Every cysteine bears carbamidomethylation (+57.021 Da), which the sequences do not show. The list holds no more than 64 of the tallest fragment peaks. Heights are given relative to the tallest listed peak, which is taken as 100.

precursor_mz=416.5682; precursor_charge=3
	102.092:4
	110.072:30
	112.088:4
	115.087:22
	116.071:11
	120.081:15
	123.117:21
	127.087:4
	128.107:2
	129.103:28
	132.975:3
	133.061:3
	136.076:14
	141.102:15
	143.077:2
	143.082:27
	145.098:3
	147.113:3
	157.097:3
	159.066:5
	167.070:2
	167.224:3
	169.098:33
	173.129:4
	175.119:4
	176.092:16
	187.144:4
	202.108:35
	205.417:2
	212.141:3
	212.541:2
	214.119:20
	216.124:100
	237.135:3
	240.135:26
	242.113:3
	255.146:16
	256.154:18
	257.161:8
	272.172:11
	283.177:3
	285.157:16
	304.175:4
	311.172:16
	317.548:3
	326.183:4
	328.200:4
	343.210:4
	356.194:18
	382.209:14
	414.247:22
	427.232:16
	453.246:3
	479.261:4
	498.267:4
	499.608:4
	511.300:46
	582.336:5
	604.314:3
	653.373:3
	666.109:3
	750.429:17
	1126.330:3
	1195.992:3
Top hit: AAAAAAAPAAPAAPR
Probability: 0.99
Modifications: none; Error: +3.6 ppm; Matched intensity: 45%; Protein: E3 ubiquitin-protein ligase ZNRF2 (ZNRF2, Q8NHG8); Order not shown by the fragments: none
Assigned peaks:
imm R-NH3 112.088
a(2)+ 115.087
b(2)+ 143.082
y(1)+ 175.119
b(3)+ 214.119
internal-AAP 240.135
y(2)-NH3+ 255.146
y(5)++ 256.154
a(4)+ 257.161
y(2)+ 272.172
b(4)+ 285.157
internal-AAAP 311.172
y(3)-NH3+ 326.183
a(5)+ 328.200
y(3)+ 343.210
b(5)+ 356.194
y(4)+ 414.247
b(6)+ 427.232
internal-PAAPAA 479.261
b(7)+ 498.267
y(5)+ 511.300
y(6)+ 582.336
y(7)+ 653.373
y(8)+ 750.429

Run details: This one is from Homo sapiens. Recorded for this sample: strain: EBV-transformed B-lymphoblastoid cell line; material: cells; medium: RPMI with 10% fetal calf serum; extract: HLA-DQ bound peptides, anti-DQ affinity purification and acid elution; method: nano-LC C18, Q Exactive data-dependent acquisition, positive mode. Fragmented by HCD.